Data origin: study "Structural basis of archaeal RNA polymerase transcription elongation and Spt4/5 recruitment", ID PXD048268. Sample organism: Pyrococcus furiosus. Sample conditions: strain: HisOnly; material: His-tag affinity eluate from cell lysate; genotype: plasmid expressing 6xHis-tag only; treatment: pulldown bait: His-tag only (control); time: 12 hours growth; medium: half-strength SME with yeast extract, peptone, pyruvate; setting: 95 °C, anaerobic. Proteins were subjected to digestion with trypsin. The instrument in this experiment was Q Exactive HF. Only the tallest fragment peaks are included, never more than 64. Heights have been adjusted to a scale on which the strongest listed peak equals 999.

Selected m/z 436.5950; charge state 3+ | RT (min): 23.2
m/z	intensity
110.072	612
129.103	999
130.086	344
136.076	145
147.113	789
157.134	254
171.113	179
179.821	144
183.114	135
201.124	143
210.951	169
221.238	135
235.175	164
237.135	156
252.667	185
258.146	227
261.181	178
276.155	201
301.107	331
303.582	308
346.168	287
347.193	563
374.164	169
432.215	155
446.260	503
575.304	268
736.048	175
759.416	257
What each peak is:
y1-H2O: 129.103
y1: 147.113
immonium H: 110.072
y3: 347.193
y4: 446.260
y1-NH3: 130.086
y5: 575.304
y2-H2O: 258.146
y2: 276.155
internal VA: 171.113
internal HV: 237.135
b2-NH3: 183.114
Interpretation: KAHVIAIEVAEK
How sure: 0.99
PTMs: none | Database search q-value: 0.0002 | Protein: Tyrosine--tRNA ligase (tyrS, Q8U2H3) | Residues: 192-203 | Organism: Pyrococcus furiosus | Order not fixed by the main ion series: K1-I7